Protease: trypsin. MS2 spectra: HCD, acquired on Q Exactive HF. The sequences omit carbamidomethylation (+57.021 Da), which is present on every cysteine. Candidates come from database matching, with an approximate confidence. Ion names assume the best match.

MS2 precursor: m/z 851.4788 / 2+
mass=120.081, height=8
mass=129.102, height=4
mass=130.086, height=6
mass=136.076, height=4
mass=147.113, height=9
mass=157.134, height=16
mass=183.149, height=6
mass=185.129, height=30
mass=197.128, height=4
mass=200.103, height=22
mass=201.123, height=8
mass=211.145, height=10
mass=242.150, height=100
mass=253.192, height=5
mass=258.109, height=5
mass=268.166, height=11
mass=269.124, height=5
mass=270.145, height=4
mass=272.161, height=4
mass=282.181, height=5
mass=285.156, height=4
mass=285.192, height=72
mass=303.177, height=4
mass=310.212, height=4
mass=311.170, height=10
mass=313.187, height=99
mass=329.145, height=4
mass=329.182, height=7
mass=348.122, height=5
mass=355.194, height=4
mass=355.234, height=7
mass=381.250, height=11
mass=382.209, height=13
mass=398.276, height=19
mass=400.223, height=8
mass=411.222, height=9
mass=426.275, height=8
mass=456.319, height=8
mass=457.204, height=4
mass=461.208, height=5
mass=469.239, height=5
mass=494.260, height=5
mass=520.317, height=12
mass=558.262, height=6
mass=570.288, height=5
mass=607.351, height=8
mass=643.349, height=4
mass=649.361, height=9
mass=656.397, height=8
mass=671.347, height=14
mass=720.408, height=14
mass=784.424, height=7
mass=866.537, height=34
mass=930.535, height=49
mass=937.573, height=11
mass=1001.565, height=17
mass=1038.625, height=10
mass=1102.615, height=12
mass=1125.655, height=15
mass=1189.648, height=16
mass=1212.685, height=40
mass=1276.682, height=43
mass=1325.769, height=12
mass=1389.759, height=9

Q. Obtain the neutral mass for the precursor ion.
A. 1700.943 Da, the result of (m/z minus 1.00728) times 2.

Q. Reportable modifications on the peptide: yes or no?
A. Yes. The peptide carries the following: oxidation on M14.

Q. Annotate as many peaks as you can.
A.
* 129.102 = y1-H2O
* 130.086 = y1-NH3
* 147.113 = y1
* 157.134 = a2
* 183.149 = int. PI-CO
* 185.129 = b2
* 200.103 = int. AGA
* 201.123 = int. IS
* 211.145 = int. PI
* 242.150 = b3
* 270.145 = int. TAP
* 272.161 = int. AIS
* 282.181 = int. API
* 285.192 = a4
* 313.187 = b4
* 329.182 = int. GAIS
* 348.122 = int. AEM(ox)
* 398.276 = a5
* 411.222 = int. PIAE
* 426.275 = b5
* 456.319 = y4-CH4SO
* 461.208 = int. IAEM(ox)
* 520.317 = y4
* 558.262 = int. PIAEM(ox)
* 649.361 = y5
* 656.397 = y6-CH4SO
* 671.347 = int. PIAEM(ox)L
* 866.537 = y8-CH4SO
* 930.535 = y8
* 937.573 = y9-CH4SO
* 1001.565 = y9
* 1038.625 = y10-CH4SO
* 1102.615 = y10
* 1125.655 = y11-CH4SO
* 1189.648 = y11
* 1212.685 = y12-CH4SO
* 1276.682 = y12
* 1325.769 = y13-CH4SO
* 1389.759 = y13

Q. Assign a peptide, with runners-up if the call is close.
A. LAGAISSTAPIAEM(ox)LIK (0.99)

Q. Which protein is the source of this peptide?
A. p-GlycoProtein related (pgp-6, Q22656, Caenorhabditis elegans), residues 343 to 359 (shared; other genes: 1).

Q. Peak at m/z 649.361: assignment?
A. The m/z 649.361 peak is y5, meaning the last 5 residues (EMLIK), charge 1+.

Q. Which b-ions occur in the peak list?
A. b2, b3, b4 and b5.

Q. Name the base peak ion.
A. m/z 242.150 is due to b3, that is, the first 3 residues (LAG), charge 1+.